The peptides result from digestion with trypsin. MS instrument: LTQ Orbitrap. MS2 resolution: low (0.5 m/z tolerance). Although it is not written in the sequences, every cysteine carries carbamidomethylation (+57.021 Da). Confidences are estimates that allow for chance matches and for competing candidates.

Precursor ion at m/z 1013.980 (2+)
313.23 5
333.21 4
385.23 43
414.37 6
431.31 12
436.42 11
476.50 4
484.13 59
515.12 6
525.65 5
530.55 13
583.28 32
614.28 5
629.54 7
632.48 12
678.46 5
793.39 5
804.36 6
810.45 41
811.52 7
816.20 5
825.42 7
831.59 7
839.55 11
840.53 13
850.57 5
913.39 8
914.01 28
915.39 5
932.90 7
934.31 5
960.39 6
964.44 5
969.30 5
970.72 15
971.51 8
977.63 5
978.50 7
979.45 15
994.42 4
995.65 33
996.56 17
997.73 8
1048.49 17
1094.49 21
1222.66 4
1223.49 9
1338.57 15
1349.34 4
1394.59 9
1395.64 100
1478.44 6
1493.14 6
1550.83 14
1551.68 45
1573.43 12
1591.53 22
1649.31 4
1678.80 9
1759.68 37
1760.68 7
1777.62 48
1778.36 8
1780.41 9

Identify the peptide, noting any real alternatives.
VTFQGVGDEDGEDEISVPK[Label:13C(6)]
Reliability: 0.99

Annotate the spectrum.
436.42 = y4 | 515.12 = b5-H2O | 614.28 = b6-H2O | 632.48 = b6 | 678.46 = y6 | 793.39 = y7 | 804.36 = b8 | 840.53 = y16²⁺ | 914.01 = y17²⁺ | 915.39 = b9-H2O | 964.44 = y18²⁺ | 979.45 = y9 | 1048.49 = b10 | 1094.49 = y10 | 1223.49 = y11 | 1338.57 = y12 | 1349.34 = b13 | 1395.64 = y13 | 1478.44 = b14 | 1551.68 = y15 | 1591.53 = b15 | 1678.80 = b16 | 1759.68 = b17-H2O | 1777.62 = b17

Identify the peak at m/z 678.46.
Identity of m/z 678.46: y6 - the last 6 residues (EISVPK), charge 1+.

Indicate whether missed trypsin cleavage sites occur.
Zero missed sites.

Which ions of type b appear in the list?
b6, b8, b10, b13, b14, b15, b16 and b17.

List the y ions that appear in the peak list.
y4, y6, y7, y9, y10, y11, y12, y13, y15, y16, y17 and y18.